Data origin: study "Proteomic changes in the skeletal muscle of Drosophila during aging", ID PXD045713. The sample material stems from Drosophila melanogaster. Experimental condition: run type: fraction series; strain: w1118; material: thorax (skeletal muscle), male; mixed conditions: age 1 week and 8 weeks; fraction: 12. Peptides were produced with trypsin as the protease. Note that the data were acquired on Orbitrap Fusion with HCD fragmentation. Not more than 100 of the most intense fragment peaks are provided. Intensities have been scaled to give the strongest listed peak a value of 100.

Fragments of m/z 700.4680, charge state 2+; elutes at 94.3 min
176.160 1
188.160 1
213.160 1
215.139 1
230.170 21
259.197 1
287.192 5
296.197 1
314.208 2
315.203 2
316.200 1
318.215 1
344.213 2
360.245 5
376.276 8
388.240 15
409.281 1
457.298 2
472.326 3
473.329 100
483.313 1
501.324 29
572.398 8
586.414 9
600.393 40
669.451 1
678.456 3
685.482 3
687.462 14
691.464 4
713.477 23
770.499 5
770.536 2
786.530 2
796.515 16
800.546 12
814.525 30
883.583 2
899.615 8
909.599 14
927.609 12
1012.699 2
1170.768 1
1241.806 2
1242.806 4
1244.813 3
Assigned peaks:
ion	m/z
y1 +K[TMT6plex]	376.276
y2 +P	473.329
y3 +I	586.414
y4 +T	687.462
y5 +I	800.546
y6 +V	899.615
y7 +L	1012.699
b1 +[TMT6plex]-G	287.192
b2 +T	388.240
b3 +L	501.324
b4 +V	600.393
b5 +I	713.477
b6 +T	814.525
b7 +I	927.609
y4-H2O	669.451
b3-H2O	483.313
b6-H2O	796.515
b7-H2O	909.599
a1	259.197
a2	360.245
a4	572.398
a5	685.482
a6	786.530
p-H2O++	691.464
internal-LV	213.160
internal-TL	215.139
internal-TLV-H2O	296.197
internal-TLV	314.208
tag ion	230.170
Possible identities:
1. [TMT6plex]-GTLVITIPK[TMT6plex] - near certain
Calculated mass: 1398.9216 Da
Share of listed intensity explained: 91%
Bond coverage: 8 of 8
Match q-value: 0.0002
Observed mass: 1398.921 Da